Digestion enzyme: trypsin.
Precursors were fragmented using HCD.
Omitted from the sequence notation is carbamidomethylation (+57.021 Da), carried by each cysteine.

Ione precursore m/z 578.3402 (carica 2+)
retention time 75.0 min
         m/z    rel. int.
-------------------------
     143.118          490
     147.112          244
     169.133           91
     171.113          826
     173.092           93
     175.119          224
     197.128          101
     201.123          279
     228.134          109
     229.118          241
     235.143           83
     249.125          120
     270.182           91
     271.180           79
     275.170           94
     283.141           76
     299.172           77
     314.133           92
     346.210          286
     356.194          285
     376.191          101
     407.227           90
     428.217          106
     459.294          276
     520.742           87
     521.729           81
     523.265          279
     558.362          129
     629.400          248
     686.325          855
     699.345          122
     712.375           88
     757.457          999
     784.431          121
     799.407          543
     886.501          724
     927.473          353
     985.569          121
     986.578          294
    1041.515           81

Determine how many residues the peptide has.
Length: 13 residues.

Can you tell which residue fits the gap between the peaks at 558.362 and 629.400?
A residue mass of 71.037, that of alanine (A), matches the observed gap of 71.038.

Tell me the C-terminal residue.
Lysine [K].

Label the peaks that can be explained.
147.112 -> y1, 275.170 -> y3, 346.210 -> y4, 459.294 -> y5, 558.362 -> y6, 629.400 -> y7, 757.457 -> y9, 886.501 -> y10, 985.569 -> y11, 171.113 -> b2, 270.182 -> b3, 201.123 -> y2-NH3, 143.118 -> a2, 229.118 -> internal-VE, 299.172 -> internal-GAAV

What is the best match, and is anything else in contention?
VAVEGAAVIAGAK, probability 99%

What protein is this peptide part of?
Geranyl transferase (B9G79_17325, A0A1Z3NCL2, Bdellovibrio bacteriovorus), residues 194 to 206.

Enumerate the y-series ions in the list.
y1, y3, y4, y5, y6, y7, y9, y10 and y11.